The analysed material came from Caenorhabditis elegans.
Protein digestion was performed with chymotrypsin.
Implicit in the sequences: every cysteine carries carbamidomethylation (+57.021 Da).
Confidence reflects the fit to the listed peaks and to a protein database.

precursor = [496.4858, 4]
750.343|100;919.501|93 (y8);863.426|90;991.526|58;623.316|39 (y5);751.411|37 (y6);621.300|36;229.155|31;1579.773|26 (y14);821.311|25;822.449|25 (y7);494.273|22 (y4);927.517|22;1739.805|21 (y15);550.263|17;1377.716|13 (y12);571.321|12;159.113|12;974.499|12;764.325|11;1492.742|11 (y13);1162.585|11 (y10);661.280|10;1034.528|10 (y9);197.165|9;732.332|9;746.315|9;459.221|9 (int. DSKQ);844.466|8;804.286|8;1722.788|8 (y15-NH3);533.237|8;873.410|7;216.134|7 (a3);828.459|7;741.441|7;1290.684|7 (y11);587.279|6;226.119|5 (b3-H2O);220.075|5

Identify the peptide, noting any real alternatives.
GSVCSDSKQDPAKEARTF
Assignment confidence: 99%
Other candidates: none

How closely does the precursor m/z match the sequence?
Theoretical m/z 496.4864; mass error -1.1 ppm.

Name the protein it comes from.
Elongation factor 1-alpha (eef-1A.1, P53013), residues 323 to 340.